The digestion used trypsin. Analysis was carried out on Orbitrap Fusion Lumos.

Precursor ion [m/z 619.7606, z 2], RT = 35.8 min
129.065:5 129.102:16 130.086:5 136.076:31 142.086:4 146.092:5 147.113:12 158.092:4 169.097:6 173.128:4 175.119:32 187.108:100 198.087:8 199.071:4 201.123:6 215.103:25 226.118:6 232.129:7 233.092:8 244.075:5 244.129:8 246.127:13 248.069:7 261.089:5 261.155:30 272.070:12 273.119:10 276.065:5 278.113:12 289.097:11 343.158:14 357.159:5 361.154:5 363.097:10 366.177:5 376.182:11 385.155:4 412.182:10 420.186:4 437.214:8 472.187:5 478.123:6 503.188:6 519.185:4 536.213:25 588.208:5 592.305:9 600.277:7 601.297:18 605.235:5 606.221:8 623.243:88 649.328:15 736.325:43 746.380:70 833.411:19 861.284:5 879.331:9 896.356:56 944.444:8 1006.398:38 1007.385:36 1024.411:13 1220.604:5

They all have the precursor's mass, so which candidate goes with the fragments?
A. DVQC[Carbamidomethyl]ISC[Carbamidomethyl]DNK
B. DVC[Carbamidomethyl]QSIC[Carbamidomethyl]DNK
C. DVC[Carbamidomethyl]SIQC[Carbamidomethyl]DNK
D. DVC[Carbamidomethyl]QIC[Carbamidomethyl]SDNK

A: DVQC[Carbamidomethyl]ISC[Carbamidomethyl]DNK.

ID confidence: 99%
Fragment annotation: 147.113 -> y(1), 261.155 -> y(2), 376.182 -> y(3), 536.213 -> y(4), 623.243 -> y(5), 736.325 -> y(6), 896.356 -> y(7), 1024.411 -> y(8), 215.103 -> b(2), 343.158 -> b(3), 503.188 -> b(4), 129.102 -> y(1)-H2O, 130.086 -> y(1)-NH3, 244.129 -> y(2)-NH3, 519.185 -> y(4)-NH3, 605.235 -> y(5)-H2O, 606.221 -> y(5)-NH3, 879.331 -> y(7)-NH3, 1006.398 -> y(8)-H2O, 1007.385 -> y(8)-NH3, 187.108 -> a(2), 173.128 -> internal IS-CO, 201.123 -> internal IS, 248.069 -> internal SC[Carbamidomethyl], 276.065 -> internal C[Carbamidomethyl]D, 289.097 -> internal QC[Carbamidomethyl], 361.154 -> internal C[Carbamidomethyl]IS, 363.097 -> internal SC[Carbamidomethyl]D